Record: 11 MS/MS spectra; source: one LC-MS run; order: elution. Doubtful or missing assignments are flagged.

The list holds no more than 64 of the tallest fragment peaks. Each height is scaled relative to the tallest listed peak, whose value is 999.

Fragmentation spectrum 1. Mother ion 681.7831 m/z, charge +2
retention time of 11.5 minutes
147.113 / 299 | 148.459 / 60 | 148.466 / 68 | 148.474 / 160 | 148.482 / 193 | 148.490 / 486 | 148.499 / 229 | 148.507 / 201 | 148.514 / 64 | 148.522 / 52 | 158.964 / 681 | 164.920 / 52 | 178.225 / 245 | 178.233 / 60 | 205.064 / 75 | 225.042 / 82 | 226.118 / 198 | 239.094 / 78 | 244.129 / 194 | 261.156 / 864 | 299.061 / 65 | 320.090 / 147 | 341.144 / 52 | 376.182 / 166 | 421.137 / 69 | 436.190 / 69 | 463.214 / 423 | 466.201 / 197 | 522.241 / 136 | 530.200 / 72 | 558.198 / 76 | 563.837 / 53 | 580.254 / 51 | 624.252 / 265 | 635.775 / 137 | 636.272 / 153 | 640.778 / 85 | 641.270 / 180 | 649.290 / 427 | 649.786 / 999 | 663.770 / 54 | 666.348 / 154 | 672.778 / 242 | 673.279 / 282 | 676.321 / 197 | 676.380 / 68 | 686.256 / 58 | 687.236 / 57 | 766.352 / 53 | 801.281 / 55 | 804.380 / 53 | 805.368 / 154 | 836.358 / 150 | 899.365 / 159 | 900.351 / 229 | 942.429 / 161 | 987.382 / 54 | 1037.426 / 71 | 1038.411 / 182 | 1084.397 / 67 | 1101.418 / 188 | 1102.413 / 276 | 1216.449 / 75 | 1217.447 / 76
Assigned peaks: {"147.113": "y1", "205.064": "b2", "244.129": "y2-NH3", "261.156": "y2", "320.090": "b3", "376.182": "y3", "421.137": "b4", "463.214": "y4", "522.241": "y9++", "530.200": "a5", "558.198": "b5", "649.786": "prec-CH4SO++", "672.778": "prec-H2O++", "673.279": "prec-H2O++ isotope", "676.321": "y6", "687.236": "b6", "801.281": "b7", "805.368": "y7", "836.358": "b8-CH4SO", "900.351": "b8", "942.429": "y8", "987.382": "b9", "1038.411": "b10-CH4SO", "1084.397": "b10-H2O", "1102.413": "b10", "1216.449": "b11", "1217.447": "b11 isotope"}
Match: M[Oxidation]GDTHQ[Deamidated]NVSDNK
P(correct): 90%
Close rivals: M[Oxidation]GDTHQN[Deamidated]VSDNK, 10%

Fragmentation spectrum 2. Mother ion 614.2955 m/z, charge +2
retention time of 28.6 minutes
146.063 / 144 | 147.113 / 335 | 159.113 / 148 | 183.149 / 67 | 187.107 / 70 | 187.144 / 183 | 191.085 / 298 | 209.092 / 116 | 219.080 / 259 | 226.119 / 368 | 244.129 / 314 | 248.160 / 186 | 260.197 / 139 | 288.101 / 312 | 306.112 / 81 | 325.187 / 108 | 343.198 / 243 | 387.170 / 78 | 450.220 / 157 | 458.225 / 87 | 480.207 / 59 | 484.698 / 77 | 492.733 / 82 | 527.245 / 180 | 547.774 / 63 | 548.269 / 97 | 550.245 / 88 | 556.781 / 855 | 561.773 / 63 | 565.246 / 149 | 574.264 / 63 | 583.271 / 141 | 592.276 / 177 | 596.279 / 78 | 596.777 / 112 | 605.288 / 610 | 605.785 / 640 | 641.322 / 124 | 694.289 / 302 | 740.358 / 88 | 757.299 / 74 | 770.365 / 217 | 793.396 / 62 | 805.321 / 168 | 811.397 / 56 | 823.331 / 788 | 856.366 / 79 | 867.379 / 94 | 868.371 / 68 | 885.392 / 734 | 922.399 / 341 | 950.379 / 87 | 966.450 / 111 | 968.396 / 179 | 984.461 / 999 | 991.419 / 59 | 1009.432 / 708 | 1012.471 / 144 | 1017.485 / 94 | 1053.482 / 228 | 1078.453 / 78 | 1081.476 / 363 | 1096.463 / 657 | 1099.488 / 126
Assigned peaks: {"147.113": "y1", "226.119": "b2-H2O", "244.129": "b2", "260.197": "y2", "325.187": "b3-H2O", "343.198": "b3", "458.225": "b4", "484.698": "b9++", "492.733": "y9++", "547.774": "y10-H2O++", "548.269": "y10-NH3++", "556.781": "y10++", "605.288": "prec-H2O++", "605.785": "prec-NH3++", "770.365": "y7", "867.379": "y8-H2O", "868.371": "y8-NH3", "885.392": "y8", "950.379": "b9-H2O", "966.450": "y9-H2O", "968.396": "b9", "984.461": "y9", "1053.482": "a10", "1081.476": "b10"}
Match: DKVDETGNSLK and a sodium ion in place of a proton (+21.982 Da), position not fixed by the fragments
P(correct): 90%
Close rivals: none

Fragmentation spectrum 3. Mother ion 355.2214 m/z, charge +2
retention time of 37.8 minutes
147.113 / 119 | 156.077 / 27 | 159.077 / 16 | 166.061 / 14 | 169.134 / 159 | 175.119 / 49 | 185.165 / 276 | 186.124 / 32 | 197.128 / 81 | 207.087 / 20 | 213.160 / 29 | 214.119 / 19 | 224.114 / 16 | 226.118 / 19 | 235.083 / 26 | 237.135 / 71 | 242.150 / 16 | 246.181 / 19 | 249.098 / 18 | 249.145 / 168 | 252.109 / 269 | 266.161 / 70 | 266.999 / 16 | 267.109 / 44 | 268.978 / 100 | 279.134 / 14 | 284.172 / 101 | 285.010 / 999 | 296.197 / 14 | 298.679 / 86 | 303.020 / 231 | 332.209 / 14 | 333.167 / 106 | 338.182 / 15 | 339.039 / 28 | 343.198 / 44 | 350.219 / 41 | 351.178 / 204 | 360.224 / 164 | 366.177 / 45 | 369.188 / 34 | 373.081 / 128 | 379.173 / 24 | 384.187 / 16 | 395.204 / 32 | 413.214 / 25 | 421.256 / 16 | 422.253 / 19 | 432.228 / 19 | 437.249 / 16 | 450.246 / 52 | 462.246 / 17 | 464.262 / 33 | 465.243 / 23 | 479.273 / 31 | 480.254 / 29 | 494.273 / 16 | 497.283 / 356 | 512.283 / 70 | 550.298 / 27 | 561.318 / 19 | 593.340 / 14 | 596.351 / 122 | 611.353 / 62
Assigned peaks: nothing assigned
Match: unidentified

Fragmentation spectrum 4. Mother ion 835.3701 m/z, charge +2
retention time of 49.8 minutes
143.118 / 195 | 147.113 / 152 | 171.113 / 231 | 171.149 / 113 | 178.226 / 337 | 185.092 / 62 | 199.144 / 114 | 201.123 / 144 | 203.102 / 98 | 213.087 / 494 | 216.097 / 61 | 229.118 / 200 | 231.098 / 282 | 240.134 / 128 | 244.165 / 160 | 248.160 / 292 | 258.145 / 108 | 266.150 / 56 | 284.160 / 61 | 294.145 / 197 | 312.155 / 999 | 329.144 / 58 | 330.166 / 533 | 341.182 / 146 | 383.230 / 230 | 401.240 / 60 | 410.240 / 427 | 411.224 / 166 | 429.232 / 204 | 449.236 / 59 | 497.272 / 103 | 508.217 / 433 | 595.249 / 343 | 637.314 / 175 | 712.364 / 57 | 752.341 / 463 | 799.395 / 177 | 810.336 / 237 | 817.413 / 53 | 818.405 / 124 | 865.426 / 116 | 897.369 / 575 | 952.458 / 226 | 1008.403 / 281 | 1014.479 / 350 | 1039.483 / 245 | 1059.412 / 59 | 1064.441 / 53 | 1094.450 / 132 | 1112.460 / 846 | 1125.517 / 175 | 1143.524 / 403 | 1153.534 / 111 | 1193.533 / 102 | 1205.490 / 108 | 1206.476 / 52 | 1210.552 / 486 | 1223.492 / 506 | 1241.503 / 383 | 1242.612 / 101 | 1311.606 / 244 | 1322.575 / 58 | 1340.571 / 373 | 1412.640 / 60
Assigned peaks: {"147.113": "y1", "171.149": "internal-VV-CO", "185.092": "internal-SP", "199.144": "internal-VV", "201.123": "internal-TV", "203.102": "a2", "213.087": "b2-H2O", "216.097": "internal-SQ", "229.118": "internal-VE", "231.098": "b2", "244.165": "y2", "312.155": "b3-H2O", "330.166": "b3", "401.240": "a4", "410.240": "y4-H3PO4", "411.224": "b4-H2O", "429.232": "b4", "497.272": "y5-H3PO4", "508.217": "y4", "595.249": "y5", "712.364": "y7-H3PO4", "799.395": "y8-H3PO4", "810.336": "y7", "897.369": "y8", "1008.403": "y9-NH3", "1014.479": "y10-H3PO4", "1094.450": "y10-H2O", "1112.460": "y10", "1143.524": "y11-H3PO4", "1223.492": "y11-H2O", "1241.503": "y11", "1340.571": "y12"}
Match: ETVVESQSSQSPS[Phospho]PK
P(correct): 98%
Close rivals: none

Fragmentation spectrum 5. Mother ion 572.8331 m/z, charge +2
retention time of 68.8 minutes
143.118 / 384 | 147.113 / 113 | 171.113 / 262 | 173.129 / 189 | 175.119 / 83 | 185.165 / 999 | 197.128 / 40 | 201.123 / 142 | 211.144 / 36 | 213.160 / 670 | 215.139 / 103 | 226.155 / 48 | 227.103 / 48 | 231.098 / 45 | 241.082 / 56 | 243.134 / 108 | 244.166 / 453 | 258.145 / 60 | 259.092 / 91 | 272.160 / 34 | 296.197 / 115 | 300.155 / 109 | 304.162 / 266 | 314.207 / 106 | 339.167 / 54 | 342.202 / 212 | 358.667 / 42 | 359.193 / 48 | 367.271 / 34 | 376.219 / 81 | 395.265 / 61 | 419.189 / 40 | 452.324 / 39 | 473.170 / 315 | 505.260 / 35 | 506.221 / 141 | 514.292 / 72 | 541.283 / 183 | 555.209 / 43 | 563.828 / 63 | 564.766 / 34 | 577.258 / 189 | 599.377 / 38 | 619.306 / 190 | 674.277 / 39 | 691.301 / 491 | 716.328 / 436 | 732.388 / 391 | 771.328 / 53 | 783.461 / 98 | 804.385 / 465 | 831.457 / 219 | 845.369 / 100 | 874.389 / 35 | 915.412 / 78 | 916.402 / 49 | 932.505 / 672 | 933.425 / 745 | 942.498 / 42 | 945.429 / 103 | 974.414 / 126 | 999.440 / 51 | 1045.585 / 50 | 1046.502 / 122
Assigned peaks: {"147.113": "y1", "185.165": "a2", "213.160": "b2", "258.145": "y2-NH3", "296.197": "b3-H2O", "314.207": "b3", "359.193": "y3-NH3", "376.219": "y3", "395.265": "b4-H2O", "505.260": "y4", "514.292": "y9-H2O++", "563.828": "prec-H2O++", "619.306": "y5", "732.388": "y6", "831.457": "y7", "932.505": "y8", "1045.585": "y9"}
Match: VLTVINQ[Deamidated]TQK
P(correct): 75%
Close rivals: VLTVIN[Deamidated]QTQK, 20%

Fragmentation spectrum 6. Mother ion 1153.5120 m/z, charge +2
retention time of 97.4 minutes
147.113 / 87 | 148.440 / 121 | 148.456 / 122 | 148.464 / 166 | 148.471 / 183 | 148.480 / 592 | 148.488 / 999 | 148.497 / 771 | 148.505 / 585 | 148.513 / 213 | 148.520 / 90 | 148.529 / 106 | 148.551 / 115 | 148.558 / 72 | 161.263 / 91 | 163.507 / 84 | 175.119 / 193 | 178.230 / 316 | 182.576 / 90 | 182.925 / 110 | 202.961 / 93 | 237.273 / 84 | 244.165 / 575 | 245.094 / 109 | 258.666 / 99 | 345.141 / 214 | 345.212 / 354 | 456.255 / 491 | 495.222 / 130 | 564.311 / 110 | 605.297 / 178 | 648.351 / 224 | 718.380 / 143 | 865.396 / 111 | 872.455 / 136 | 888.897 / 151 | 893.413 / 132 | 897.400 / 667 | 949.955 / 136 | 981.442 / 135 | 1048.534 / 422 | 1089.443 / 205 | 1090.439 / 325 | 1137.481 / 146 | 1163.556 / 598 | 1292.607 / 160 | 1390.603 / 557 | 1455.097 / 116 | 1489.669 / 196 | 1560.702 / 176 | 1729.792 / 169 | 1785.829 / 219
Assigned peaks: {"147.113": "y1", "244.165": "y2", "345.141": "b4", "345.212": "y3", "495.222": "b6-H2O", "605.297": "y5", "718.380": "y6", "865.396": "y16-CH4SO++", "872.455": "y8-H2O", "897.400": "y16++", "981.442": "y18++", "1048.534": "y10", "1163.556": "y11", "1292.607": "y12", "1729.792": "y16-CH4SO"}
Match: DAGTPAPM[Oxidation]QEEN[Deamidated]GTTAIMETPK
P(correct): 85%
Close rivals: other, 15%

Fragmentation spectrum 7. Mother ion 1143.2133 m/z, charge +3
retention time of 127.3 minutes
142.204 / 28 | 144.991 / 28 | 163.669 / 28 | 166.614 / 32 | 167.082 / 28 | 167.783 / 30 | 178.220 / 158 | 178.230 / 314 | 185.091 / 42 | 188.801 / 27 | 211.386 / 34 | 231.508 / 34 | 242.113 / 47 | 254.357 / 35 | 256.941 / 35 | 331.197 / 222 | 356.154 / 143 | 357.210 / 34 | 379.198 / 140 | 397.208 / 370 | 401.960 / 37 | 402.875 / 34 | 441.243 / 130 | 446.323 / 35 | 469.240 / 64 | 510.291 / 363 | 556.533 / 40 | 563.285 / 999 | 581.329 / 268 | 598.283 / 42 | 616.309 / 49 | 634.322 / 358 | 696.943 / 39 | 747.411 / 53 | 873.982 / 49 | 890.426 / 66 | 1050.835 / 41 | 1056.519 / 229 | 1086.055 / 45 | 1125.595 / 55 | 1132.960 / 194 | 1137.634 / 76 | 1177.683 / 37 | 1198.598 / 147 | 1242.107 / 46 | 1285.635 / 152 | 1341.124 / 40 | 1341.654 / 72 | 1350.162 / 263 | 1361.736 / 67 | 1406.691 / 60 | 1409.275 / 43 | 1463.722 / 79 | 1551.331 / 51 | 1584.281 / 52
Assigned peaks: {"242.113": "internal-PGS", "331.197": "y3", "356.154": "internal-PGSN", "441.243": "y4-H2O", "469.240": "internal-PGSNI", "598.283": "internal-PGSNIE", "890.426": "y8", "1056.519": "y30+++", "1198.598": "y22++", "1242.107": "y23++", "1285.635": "y24++", "1341.124": "y25-H2O++", "1341.654": "y25-NH3++", "1350.162": "y25++", "1406.691": "y26++", "1463.722": "y27++", "1584.281": "y30++"}
Match: EMPGSNIESSPEVEERPAVLSALDQ[Deamidated]SQSQPSK
P(correct): 40%
Close rivals: EMPGSNIESSPEVEERPAVLSALDQSQ[Deamidated]SQPSK, 35%; EMPGSNIESSPEVEERPAVLSALDQSQSQ[Deamidated]PSK, 15%; other, 10%

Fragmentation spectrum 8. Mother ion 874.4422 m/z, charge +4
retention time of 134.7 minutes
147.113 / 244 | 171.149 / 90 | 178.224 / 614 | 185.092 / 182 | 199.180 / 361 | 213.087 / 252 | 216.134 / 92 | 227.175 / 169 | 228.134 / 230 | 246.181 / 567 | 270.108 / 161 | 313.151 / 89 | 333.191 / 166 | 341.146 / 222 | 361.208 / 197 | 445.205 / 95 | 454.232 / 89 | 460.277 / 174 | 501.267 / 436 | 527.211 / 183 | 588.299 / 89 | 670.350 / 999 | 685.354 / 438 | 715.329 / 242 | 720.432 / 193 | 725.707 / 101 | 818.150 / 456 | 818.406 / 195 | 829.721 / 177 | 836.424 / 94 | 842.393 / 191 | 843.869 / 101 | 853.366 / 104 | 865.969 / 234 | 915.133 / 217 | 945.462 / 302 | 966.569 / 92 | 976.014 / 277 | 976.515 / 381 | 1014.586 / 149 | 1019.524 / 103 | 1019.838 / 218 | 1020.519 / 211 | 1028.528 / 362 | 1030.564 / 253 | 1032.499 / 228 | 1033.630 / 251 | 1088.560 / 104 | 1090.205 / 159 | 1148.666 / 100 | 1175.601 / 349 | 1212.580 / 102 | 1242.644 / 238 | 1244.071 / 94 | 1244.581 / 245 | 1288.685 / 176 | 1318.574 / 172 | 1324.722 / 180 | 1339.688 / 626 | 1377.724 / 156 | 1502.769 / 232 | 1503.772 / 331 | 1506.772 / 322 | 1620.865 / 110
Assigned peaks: {"147.113": "y1", "199.180": "a2", "216.134": "y2-H2O", "227.175": "b2", "270.108": "internal-PDG", "341.146": "internal-PDGA", "527.211": "internal-PDGAAD", "588.299": "y6", "670.350": "y13++", "685.354": "y7", "725.707": "y21+++", "945.462": "y9", "976.014": "y19++", "976.515": "y19++ isotope", "1019.524": "y20++", "1032.499": "y10", "1090.205": "y32+++", "1175.601": "b23++", "1242.644": "y12", "1339.688": "y13", "1502.769": "b29++"}
Match: LLPDGAADGSFYLHSPEGLSKPPLSPYPPEGASK
P(correct): 90%
Close rivals: none

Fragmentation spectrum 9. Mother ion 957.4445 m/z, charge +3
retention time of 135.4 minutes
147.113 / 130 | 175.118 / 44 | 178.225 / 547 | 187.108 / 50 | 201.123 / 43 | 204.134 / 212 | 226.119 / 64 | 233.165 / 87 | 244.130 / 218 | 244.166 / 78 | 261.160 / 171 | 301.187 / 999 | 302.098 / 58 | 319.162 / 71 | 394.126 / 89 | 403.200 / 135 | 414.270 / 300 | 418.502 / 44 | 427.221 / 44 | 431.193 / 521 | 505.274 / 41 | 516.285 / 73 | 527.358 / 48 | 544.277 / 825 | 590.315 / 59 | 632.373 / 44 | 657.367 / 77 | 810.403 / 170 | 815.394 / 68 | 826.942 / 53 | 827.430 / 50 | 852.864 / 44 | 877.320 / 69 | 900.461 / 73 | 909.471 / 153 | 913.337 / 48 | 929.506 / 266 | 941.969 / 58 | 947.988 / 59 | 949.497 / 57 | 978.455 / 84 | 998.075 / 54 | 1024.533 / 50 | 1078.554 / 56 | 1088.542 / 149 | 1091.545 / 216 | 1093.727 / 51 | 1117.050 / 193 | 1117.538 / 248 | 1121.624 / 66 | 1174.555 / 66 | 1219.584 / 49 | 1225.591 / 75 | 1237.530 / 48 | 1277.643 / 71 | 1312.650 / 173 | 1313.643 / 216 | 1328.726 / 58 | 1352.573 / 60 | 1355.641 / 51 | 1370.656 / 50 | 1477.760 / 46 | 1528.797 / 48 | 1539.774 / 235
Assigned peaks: {"147.113": "y1", "187.108": "y2-NH3", "204.134": "y2", "226.119": "b3-H2O", "244.130": "b3", "319.162": "y3", "590.315": "y6", "810.403": "y8", "909.471": "y9", "1117.050": "y22++", "1121.624": "y11", "1174.555": "y23++"}
Match: SGVYDDPSC[Methylthio]TGNVNHGVLVVGYGTLDGK at M+1
P(correct): 90%
Close rivals: none

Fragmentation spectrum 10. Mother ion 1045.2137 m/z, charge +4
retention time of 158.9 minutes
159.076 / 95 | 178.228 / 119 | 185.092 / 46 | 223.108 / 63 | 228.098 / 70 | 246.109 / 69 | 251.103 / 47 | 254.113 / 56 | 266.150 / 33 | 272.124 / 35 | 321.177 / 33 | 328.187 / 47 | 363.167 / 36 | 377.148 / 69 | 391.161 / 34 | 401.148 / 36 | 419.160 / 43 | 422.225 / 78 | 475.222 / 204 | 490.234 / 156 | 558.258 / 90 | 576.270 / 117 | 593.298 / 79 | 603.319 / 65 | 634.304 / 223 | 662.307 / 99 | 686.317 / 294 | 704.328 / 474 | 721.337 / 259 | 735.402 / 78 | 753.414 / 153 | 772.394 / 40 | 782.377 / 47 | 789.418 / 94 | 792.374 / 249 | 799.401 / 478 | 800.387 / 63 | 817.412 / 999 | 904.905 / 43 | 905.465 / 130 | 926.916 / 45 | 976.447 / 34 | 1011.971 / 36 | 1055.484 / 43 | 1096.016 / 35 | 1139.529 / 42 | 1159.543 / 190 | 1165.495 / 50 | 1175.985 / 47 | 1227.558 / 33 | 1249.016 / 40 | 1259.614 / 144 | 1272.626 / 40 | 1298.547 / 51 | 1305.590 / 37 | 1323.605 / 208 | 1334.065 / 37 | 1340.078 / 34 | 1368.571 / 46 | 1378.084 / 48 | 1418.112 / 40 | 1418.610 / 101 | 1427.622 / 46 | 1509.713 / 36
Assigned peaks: {"159.076": "b2", "228.098": "b3-H2O", "246.109": "b3", "254.113": "internal-SPS-H2O", "272.124": "internal-SPS", "321.177": "y3", "391.161": "b4-H2O", "419.160": "internal-PSSM[Oxidation]", "422.225": "y4", "634.304": "y6", "662.307": "y13++", "721.337": "y7", "792.374": "y8", "905.465": "y9", "1139.529": "y11", "1249.016": "b22++", "1259.614": "y13-CH4SO", "1298.547": "b23++", "1305.590": "y13-H2O", "1323.605": "y13", "1334.065": "b24++", "1368.571": "b25-H2O++", "1418.112": "b26-H2O++", "1418.610": "b26-NH3++", "1509.713": "y15"}
Match: SASYC[Methylthio]SPSVPVHFNIQQDC[Methylthio]GHFVASVPSSM[Oxidation]LASPDTSSK at M+2
P(correct): 90%
Close rivals: none

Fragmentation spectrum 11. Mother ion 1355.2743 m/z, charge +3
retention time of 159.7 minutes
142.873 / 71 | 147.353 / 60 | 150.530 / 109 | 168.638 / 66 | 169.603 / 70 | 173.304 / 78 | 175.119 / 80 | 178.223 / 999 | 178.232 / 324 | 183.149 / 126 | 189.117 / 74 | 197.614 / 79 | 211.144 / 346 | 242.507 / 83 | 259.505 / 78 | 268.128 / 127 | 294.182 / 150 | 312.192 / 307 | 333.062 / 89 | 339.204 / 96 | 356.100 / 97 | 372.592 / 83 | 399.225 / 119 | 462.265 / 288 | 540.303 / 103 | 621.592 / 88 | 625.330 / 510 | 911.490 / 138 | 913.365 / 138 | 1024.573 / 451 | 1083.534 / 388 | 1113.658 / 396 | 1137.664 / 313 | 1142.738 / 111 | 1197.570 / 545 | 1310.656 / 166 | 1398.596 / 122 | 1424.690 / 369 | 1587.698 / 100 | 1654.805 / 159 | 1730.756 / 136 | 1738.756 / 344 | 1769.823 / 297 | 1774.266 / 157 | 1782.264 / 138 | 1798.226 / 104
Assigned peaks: {"175.119": "y1", "268.128": "b3-H2O", "294.182": "internal-PLT-H2O", "312.192": "internal-PLT", "399.225": "b4", "462.265": "y4", "625.330": "y5", "1083.534": "y9", "1197.570": "y10", "1310.656": "y11", "1424.690": "y12", "1587.698": "b16", "1654.805": "y14", "1738.756": "y31++", "1769.823": "y15", "1782.264": "y32++"}
Match: TSPLTSPTN[Deamidated]C[Methylthio]SHGGLSPSMLDYDTENLNSEEIYSSLR at M+1
P(correct): 75%
Close rivals: TSPLTSPTNC[Methylthio]SHGGLSPSMLDYDTENLNSEEIYSSLR at M+2, 15%

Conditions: The biological source of the sample is Mus musculus. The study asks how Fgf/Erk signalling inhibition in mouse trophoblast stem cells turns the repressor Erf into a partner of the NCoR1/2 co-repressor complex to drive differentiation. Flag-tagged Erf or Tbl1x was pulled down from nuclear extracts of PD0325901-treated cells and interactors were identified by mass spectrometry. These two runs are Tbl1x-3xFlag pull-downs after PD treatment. Conditions of this sample: strain: TSGFP trophoblast stem cell line; material: trophoblast stem cells; genotype: Tbl1x-3xFlag overexpression; treatment: PD0325901; dose: 3 µM; extract: anti-FLAG co-immunoprecipitation of nuclear extract, on-bead digest; method: Orbitrap Fusion Lumos. Digestion was done with trypsin. Fragment ions were generated by HCD.